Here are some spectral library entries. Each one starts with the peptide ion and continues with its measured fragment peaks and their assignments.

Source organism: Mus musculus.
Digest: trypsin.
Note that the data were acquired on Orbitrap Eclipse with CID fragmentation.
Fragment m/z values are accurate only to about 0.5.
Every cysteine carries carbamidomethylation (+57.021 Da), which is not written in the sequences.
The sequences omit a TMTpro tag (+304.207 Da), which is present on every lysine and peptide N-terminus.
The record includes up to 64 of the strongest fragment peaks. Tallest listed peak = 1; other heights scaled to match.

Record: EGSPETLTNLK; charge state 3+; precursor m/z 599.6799
#1 390.3,0.051
#2 427.8,0.037
#3 438.0,0.033
#4 444.2,0.062
#5 450.3,0.031
#6 450.8,0.049
#7 451.4,0.671 y1
#8 452.3,0.033 y1 iso1
#9 453.1,0.048
#10 453.7,0.042
#11 488.4,0.086 y6-H2O(2+)
#12 491.6,0.033
#13 500.9,0.411 b7-H2O(2+)
#14 509.7,0.149 b7(2+)
#15 551.3,0.172 b8-H2O(2+)
#16 560.4,0.354 b8(2+)
#17 564.5,0.286 y2
#18 574.0,0.029
#19 578.2,0.042
#20 578.8,0.057
#21 579.3,0.054
#22 588.0,0.363
#23 590.6,0.074
#24 591.4,0.047
#25 608.5,0.104 b9-H2O(2+)
#26 617.3,0.060
#27 660.0,0.035
#28 661.3,0.091
#29 664.6,0.040
#30 665.4,0.091
#31 673.9,1.000 b10(2+)
#32 678.5,0.204 y3
#33 704.7,0.032
#34 709.5,0.084
#35 710.0,0.038
#36 710.5,0.056
#37 747.5,0.032
#38 762.3,0.110
#39 779.5,0.073 y4
#40 780.6,0.034 y4 iso1
#41 795.4,0.030
#42 798.5,0.031
#43 804.4,0.122 b5
#44 818.8,0.072
#45 820.1,0.049
#46 821.3,0.093
#47 822.3,0.046
#48 887.3,0.055
#49 893.4,0.040
#50 905.5,0.077 b6
#51 966.5,0.042
#52 1018.6,0.054 b7
#53 1023.4,0.073
#54 1024.5,0.101
#55 1036.4,0.051
#56 1037.5,0.117
#57 1038.5,0.345
#58 1039.6,0.356
#59 1040.6,0.050
#60 1041.5,0.068
#61 1042.5,0.039
#62 1043.5,0.045
#63 1067.5,0.030
#64 1119.4,0.032
Estimated confidence: 99%

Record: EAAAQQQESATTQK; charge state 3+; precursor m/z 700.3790
#1 388.4,0.032
#2 434.3,0.036
#3 450.2,0.027
#4 451.3,0.510 y1
#5 452.5,0.057 y1 iso1
#6 461.4,0.036
#7 516.4,0.078 b7(2+)
#8 526.0,0.021
#9 562.3,0.047
#10 571.9,0.027
#11 576.5,0.068 b3
#12 578.3,0.031
#13 579.5,0.506 y2
#14 580.9,0.473 b8(2+)
#15 615.4,0.124 b9-H2O(2+)
#16 624.3,0.084 b9(2+)
#17 624.9,0.023
#18 642.0,0.020
#19 647.5,0.097 b4
#20 650.8,0.407 b10-H2O(2+)
#21 651.7,0.078
#22 653.8,0.019
#23 659.8,0.056 b10(2+)
#24 662.8,0.051 y9(2+)
#25 669.1,0.021
#26 679.5,0.063
#27 680.4,0.272 y3
#28 681.4,0.028 y3 iso1
#29 682.8,0.123
#30 687.8,0.024
#31 688.5,1.000
#32 689.5,0.045
#33 710.5,0.109 b11(2+)
#34 729.8,0.043
#35 737.9,0.025
#36 742.9,0.259
#37 751.4,0.049
#38 752.0,0.899 b12-H2O(2+)
#39 753.2,0.029
#40 760.9,0.040 b12(2+)
#41 764.4,0.023 y4-NH3
#42 775.4,0.127 b5
#43 780.4,0.020
#44 781.5,0.225 y4
#45 782.5,0.021 y4 iso1
#46 807.1,0.082
#47 816.0,0.149 b13-H2O(2+)
#48 825.0,0.078
#49 834.4,0.034 y5-H2O
#50 852.5,0.047 y5
#51 875.5,0.025
#52 880.1,0.071
#53 880.9,0.022
#54 881.5,0.032
#55 882.0,0.023
#56 903.5,0.117 b6
#57 921.5,0.042 y6-H2O
#58 939.6,0.059 y6
#59 948.1,0.056
#60 1031.6,0.078 b7
#61 1050.7,0.024
#62 1160.5,0.086 b8
#63 1247.6,0.028 b9
#64 1318.6,0.046 b10
Estimated confidence: 99%